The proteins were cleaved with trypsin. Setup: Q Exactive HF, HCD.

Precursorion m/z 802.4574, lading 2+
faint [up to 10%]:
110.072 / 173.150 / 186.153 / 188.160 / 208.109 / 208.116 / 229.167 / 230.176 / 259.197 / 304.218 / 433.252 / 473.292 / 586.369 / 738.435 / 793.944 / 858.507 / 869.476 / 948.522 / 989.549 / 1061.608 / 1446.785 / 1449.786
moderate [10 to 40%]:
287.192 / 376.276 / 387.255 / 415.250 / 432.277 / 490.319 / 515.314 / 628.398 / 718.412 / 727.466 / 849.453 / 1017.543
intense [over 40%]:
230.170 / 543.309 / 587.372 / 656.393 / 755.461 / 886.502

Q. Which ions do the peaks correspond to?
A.
y1 376.276
y2 490.319
y3 587.372
y4 718.412
y5 849.453
y6 948.522
y7 1061.608
b1 287.192
b2 415.250
b3 543.309
b4 656.393
b5 755.461
b6 886.502
b7 1017.543
y2-NH3 473.292
b5-NH3 738.435
b6-NH3 869.476
a1 259.197
a2 387.255
a3 515.314
a4 628.398
a5 727.466
a6 858.507
a7 989.549
p-NH3^2+ 793.944
whole tag 230.170

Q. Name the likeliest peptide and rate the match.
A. (tmt)-GQQLVMMPNK(tmt)
Confidence: 99%
Not ruled out: none found

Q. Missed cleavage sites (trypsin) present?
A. No missed cleavages.

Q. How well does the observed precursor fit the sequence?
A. The calculated value is m/z 802.4569, and the resulting error is +0.7 ppm.

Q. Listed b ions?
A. b1, b2, b3, b4, b5, b6 and b7.